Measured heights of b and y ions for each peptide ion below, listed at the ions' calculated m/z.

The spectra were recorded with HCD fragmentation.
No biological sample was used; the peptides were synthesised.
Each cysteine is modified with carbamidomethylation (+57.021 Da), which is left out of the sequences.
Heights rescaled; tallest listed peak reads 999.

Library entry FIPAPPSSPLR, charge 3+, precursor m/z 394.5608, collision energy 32
175.119:150 (y1)
193.132:100 (y3^2)
261.160:150 (b2)
288.203:67 (y2)
328.690:50 (y6^2)
377.216:999 (y7^2)
385.256:266 (y3)
472.288:50 (y4)
559.320:166 (y5)
656.373:533 (y6)
753.425:133 (y7)
824.462:33 (y8)

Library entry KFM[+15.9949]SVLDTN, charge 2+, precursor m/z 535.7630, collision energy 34
133.061:999 (y1)
234.108:350 (y2)
276.171:40 (b2)
305.157:10 (b5^2)
349.135:40 (y3)
423.206:90 (b3)
462.219:20 (y4)
469.736:20 (b8^2)
510.238:50 (b4)
609.307:320 (b5)
722.391:200 (b6)
837.417:270 (b7)
938.465:50 (b8)

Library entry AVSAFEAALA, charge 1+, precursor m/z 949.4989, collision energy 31
171.113:290 (b2)
203.139:80 (y2)
258.145:350 (b3)
329.182:519 (b4)
474.256:80 (y5)
476.250:370 (b5)
605.293:500 (b6)
676.330:999 (b7)
747.367:669 (b8)
860.451:50 (b9)

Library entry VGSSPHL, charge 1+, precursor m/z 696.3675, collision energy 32
157.097:20 (b2)
244.129:20 (b3)
269.161:400 (y2)
331.161:20 (b4)
366.214:999 (y3)
428.214:50 (b5)
453.246:80 (y4)
540.278:70 (y5)
565.273:230 (b6)
597.299:90 (y6)

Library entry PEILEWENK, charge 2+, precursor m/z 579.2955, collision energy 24
147.113:50 (y1)
227.103:999 (b2)
261.156:240 (y2)
340.187:509 (b3)
390.198:80 (y3)
453.271:180 (b4)
466.248:20 (y7^2)
576.278:330 (y4)
582.313:220 (b5)
705.320:390 (y5)
768.393:90 (b6)
818.404:629 (y6)
897.435:120 (b7)
931.488:919 (y7)
1011.478:30 (b8)
1060.531:280 (y8)

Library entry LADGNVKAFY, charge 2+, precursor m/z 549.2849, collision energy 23
182.081:599 (y1)
185.128:669 (b2)
300.155:150 (b3)
329.150:150 (y2)
357.177:30 (b4)
385.214:30 (b8^2)
400.187:30 (y3)
457.224:60 (y8^2)
458.748:100 (b9^2)
471.220:40 (b5)
492.743:80 (y9^2)
528.282:190 (y4)
570.288:80 (b6)
627.350:110 (y5)
698.383:40 (b7)
741.393:70 (y6)
769.420:180 (b8)
798.414:180 (y7)
913.441:999 (y8)
916.489:470 (b9)
984.479:290 (y9)

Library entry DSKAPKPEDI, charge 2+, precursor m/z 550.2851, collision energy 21
132.102:40 (y1)
203.066:40 (b2)
247.129:80 (y2)
331.161:180 (b3)
402.198:500 (b4)
427.224:100 (b8^2)
449.256:390 (y8^2)
473.224:310 (y4)
484.738:529 (b9^2)
492.772:999 (y9^2)
499.251:20 (b5)
601.319:40 (y5)
627.346:130 (b6)
698.372:629 (y6)
769.409:410 (y7)
853.441:60 (b8)
897.504:30 (y8)
968.468:30 (b9)